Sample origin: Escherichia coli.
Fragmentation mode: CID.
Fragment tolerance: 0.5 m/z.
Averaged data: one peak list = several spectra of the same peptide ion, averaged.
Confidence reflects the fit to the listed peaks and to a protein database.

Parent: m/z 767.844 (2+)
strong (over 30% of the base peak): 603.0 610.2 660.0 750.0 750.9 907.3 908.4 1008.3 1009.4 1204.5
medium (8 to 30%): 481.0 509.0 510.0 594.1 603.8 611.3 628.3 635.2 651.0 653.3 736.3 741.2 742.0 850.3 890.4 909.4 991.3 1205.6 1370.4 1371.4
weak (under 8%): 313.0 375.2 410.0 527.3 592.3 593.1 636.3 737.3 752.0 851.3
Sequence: ESNPVTGNTC[Carbamidomethyl]DNVK
Conf.: very strong
PTMs: carbamidomethylation on C10; Theoretical neutral mass: 1533.6729 Da; Share of listed intensity explained: 68%; Protein match: Outer membrane protein A (ompA, P0A910); Location: 302-315
Annotation: 1008.3 -> y9, 907.3 -> y8, 603.0 -> y11++, 1204.5 -> y11, 1009.4 -> y9 isotope, 908.4 -> y8 isotope, 660.0 -> y12++, 610.2 -> b6-H2O, 736.3 -> y6, 635.2 -> y5, 1205.6 -> y11 isotope, 850.3 -> y7, 991.3 -> y9-NH3, 628.3 -> b6, 890.4 -> y8-NH3, 737.3 -> y6 isotope, 313.0 -> b3-H2O, 636.3 -> y5 isotope, 851.3 -> y7 isotope, 527.3 -> b5, 410.0 -> b4-H2O